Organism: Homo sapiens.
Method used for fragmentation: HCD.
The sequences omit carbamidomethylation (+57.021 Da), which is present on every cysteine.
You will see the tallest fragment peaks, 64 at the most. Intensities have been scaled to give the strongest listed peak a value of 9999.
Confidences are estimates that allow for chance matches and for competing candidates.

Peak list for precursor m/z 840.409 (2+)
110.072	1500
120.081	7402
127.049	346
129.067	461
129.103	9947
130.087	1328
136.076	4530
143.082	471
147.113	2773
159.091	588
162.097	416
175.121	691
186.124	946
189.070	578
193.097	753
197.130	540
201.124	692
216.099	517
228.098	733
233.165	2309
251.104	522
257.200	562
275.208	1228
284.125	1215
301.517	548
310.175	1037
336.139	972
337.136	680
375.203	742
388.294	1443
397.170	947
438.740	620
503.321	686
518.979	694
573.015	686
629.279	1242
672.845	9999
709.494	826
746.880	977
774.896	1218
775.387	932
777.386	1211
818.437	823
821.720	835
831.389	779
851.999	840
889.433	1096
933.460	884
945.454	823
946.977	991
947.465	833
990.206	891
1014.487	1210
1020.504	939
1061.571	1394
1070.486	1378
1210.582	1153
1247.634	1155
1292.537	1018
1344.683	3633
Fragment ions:
- 147.113: y1+ +K
- 275.208: y2+ +K
- 388.294: y3+ +I
- 503.321: y4+ +D
- 818.437: y6+ +WE
- 1061.571: y8+ +KD
- 1247.634: y10+ +AD
- 1344.683: y11+ +P
- 672.845: y11++
- 774.896: y13++ +GF
- 189.070: b2+ +MG
- 336.139: b3+ +F
- 1292.537: b11+
- 129.103: y1-H2O+
- 130.087: y1-NH3+
- 257.200: y2-H2O+
- 284.125: int(PAD)
- 120.081: immonium F
- 159.091: immonium W
Match: MGFPADKDWEDIKK (0.99)
Modified residues: none
Elemental formula: C76H114N18O23S
Matched intensity: 55%
Stretches of unproven order: A5-D6, K7-D8, W9-E10